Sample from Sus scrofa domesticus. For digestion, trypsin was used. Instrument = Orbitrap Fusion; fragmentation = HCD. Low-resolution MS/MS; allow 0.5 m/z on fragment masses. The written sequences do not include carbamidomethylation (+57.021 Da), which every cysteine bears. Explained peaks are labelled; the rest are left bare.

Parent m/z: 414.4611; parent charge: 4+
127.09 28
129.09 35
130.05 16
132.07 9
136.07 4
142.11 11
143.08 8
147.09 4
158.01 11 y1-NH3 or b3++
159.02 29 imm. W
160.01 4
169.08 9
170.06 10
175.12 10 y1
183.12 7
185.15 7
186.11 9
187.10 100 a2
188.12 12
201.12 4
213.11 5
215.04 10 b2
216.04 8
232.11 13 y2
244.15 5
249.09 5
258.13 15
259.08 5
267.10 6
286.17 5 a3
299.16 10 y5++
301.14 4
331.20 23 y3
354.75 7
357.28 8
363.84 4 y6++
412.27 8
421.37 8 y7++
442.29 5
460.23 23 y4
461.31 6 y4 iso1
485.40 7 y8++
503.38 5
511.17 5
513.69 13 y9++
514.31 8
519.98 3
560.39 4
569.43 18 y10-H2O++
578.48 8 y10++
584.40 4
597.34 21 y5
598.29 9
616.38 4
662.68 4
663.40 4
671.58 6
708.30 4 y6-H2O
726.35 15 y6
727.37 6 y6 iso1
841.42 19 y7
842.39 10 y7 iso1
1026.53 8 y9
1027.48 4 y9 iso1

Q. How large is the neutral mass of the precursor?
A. Take the m/z, subtract 1.00728, multiply what remains by 4, and you get 1653.815 Da.

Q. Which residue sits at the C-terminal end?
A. It is arginine (R).

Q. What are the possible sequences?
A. TIVWEGKDEHEVGR
Match probability: 99%
Other contenders: none in contention